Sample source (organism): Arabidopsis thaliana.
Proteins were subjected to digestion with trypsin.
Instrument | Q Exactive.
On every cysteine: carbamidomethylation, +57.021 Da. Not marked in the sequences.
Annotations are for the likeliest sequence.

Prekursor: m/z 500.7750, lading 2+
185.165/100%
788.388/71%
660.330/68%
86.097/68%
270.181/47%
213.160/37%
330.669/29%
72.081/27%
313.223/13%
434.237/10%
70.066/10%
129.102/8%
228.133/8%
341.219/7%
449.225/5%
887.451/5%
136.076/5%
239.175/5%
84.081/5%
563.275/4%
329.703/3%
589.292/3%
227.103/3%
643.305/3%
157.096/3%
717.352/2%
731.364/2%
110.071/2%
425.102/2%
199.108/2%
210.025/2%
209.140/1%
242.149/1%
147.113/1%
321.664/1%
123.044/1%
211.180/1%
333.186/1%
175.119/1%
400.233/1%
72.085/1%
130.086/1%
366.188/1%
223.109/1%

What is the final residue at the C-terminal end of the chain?
Residue: alanine (A).

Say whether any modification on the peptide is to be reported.
None to report.

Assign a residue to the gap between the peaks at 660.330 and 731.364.
The gap equals 71.034 and corresponds to alanine (A), which has a residue mass of 71.037.

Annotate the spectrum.
m/z 333.186: y3 +SRA
m/z 434.237: y4 +T
m/z 563.275: y5 +E
m/z 660.330: y6 +P
m/z 330.669: y6^2
m/z 731.364: y7 +A
m/z 366.188: y7^2
m/z 788.388: y8 +G
m/z 887.451: y9 +V
m/z 213.160: b2 +LV
m/z 270.181: b3 +G
m/z 341.219: b4 +A
m/z 643.305: y6-NH3
m/z 321.664: y6-H2O^2
m/z 185.165: a2
m/z 313.223: a4
m/z 129.102: int. VG-CO
m/z 157.096: int. VG
m/z 199.108: int. PE-CO
m/z 227.103: int. PE
m/z 228.133: int. VGA
m/z 70.066: immonium P
m/z 72.081: immonium V
m/z 86.097: immonium L/I

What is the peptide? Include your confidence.
LVGAPETSRA
Certainty: 0.99

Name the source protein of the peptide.
V-type proton ATPase subunit E2 (VHA-E2, Q9C9Z8), residues 226 to 235 (not unique: other genes encoding it, 2).

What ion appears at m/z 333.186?
m/z 333.186 is labelled y3, which refers to the last 3 residues (SRA), charge 1+.

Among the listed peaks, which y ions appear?
y3, y4, y5, y6, y7, y8 and y9.